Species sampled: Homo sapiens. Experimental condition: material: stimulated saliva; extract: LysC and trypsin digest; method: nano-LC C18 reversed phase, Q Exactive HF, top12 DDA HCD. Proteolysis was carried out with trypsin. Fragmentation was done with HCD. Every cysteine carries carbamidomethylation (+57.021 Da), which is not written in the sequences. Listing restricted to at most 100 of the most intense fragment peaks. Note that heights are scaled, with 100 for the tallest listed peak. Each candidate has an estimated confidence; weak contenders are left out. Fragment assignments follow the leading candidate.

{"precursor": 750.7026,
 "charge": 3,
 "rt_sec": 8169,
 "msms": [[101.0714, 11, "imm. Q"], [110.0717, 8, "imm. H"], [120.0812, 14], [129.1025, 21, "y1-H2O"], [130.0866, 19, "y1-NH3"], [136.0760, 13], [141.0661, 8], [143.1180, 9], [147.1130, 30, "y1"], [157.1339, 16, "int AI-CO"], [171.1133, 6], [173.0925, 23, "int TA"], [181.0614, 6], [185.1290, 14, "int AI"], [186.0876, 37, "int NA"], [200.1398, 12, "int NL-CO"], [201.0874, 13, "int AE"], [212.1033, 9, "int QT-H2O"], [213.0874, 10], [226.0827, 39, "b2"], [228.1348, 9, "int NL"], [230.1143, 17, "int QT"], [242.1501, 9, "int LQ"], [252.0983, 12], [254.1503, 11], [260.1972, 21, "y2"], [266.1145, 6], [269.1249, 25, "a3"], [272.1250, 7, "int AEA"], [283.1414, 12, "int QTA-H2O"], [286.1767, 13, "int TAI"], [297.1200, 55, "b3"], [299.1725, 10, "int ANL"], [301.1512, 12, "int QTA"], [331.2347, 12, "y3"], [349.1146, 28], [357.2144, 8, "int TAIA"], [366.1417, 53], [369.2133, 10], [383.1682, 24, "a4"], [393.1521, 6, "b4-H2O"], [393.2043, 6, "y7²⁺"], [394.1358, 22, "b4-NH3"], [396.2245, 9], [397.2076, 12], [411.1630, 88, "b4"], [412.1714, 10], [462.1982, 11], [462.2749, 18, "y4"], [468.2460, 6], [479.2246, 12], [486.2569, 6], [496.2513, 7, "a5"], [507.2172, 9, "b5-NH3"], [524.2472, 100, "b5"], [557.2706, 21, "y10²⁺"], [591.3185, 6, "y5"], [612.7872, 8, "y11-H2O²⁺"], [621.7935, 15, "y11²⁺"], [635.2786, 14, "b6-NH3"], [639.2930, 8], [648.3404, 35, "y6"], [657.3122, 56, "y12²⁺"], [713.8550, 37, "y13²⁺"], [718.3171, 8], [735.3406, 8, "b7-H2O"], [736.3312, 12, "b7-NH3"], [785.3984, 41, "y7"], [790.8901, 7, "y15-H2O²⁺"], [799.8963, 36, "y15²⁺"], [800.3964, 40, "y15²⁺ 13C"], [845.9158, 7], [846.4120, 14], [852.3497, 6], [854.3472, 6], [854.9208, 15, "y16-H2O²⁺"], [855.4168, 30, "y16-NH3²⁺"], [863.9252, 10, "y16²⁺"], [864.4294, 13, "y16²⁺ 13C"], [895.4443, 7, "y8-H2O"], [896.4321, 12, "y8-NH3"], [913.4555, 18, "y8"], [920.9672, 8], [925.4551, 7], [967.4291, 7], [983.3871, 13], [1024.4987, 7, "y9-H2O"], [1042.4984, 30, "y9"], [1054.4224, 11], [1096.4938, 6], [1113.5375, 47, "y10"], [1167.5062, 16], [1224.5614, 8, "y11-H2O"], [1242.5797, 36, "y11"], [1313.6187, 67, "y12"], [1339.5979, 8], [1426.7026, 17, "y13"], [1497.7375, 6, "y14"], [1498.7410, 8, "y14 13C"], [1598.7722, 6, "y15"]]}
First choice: (-17.03)-QNANLQTAIAEAEQHGEMALK
Confidence: confident
Competing matches: nothing close
Chemical formula: C94H152N28O34S
Monoisotopic mass: 2249.0746 Da
Share of listed intensity explained: 79%
Taxon: Homo sapiens
Order taken from the database: Q1-N2